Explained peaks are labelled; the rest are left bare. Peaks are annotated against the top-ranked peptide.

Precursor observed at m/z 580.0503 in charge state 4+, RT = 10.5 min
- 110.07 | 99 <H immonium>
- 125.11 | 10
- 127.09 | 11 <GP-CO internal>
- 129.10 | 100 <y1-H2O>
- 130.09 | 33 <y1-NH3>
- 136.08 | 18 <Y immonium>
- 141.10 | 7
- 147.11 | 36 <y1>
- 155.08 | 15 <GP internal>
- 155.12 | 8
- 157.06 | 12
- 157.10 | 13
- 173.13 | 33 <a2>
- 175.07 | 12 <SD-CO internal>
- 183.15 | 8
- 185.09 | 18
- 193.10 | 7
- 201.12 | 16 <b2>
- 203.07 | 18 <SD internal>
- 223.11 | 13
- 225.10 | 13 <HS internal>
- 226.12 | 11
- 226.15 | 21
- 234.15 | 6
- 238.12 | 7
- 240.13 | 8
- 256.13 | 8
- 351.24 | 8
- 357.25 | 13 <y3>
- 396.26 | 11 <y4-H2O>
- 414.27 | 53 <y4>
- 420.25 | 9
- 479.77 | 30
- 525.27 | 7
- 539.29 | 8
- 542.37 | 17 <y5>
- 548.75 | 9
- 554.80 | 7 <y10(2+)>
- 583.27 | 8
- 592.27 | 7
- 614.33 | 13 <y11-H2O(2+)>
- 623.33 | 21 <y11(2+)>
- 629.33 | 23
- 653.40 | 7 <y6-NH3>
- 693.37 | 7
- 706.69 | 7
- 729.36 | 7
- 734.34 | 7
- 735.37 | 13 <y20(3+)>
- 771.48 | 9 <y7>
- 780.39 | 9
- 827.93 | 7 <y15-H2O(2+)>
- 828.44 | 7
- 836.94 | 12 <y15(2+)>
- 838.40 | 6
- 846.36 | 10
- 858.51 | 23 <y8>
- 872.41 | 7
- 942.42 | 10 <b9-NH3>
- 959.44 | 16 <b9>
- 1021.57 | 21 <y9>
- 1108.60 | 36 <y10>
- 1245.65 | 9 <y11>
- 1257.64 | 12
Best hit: LSDSNKENALHSYSTQKGPLK (confidence 0.99)
Modifications: none; Share of listed intensity explained: 67%; Observed mass: 2316.172 Da; Order not shown by the fragments: D3-K6, E7-A9, T15-Q16, P19-L20

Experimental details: The sample was taken from Homo sapiens. The protease used was trypsin. The experiment used HCD for fragmentation.